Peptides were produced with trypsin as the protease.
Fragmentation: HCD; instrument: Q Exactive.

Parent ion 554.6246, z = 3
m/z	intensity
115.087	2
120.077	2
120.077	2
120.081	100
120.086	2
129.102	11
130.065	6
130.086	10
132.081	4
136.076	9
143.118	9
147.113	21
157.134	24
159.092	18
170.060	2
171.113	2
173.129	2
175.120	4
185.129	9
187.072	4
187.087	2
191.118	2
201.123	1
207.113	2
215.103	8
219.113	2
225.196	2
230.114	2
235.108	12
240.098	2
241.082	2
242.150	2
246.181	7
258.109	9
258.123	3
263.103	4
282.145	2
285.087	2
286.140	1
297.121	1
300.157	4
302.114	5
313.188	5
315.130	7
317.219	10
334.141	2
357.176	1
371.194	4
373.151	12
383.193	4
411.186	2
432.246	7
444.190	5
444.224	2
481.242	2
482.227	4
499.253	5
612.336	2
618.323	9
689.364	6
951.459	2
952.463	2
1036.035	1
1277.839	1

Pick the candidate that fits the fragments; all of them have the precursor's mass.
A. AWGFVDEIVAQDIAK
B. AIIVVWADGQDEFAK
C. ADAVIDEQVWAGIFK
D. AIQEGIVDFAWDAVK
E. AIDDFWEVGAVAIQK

Which one? D, AIQEGIVDFAWDAVK. The b and y ion matches total 2 for A, 2 for B, 4 for C, 11 for D and 3 for E.

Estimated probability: 0.99
Peak annotations:
120.081,imm(F)
157.134,a2
147.113,y1
159.092,imm(W)
373.151,internal-AWD
235.108,internal-DF-CO
129.102,y1-H2O
317.219,y3
130.086,y1-NH3
185.129,b2
618.323,y5
258.109,internal-QE
143.118,internal-GI-CO
215.103,internal-VD
315.130,internal-QEG
432.246,y4
246.181,y2
689.364,y6
499.253,b5
302.114,internal-WD
444.190,internal-AWDA
313.188,b3
263.103,internal-DF
187.072,internal-EG
371.194,internal-IQE
482.227,b5-NH3
300.157,internal-EGI
258.123,internal-AW
171.113,internal-GI
612.336,b6
334.141,internal-DFA
242.150,internal-IQ
191.118,internal-FA-CO
219.113,internal-FA
952.463,y8 isotope
240.098,internal-QE-H2O
951.459,y8
230.114,internal-QE-CO
282.145,internal-EGI-H2O
481.242,b5-H2O
286.140,internal-DAV
297.121,internal-QEG-H2O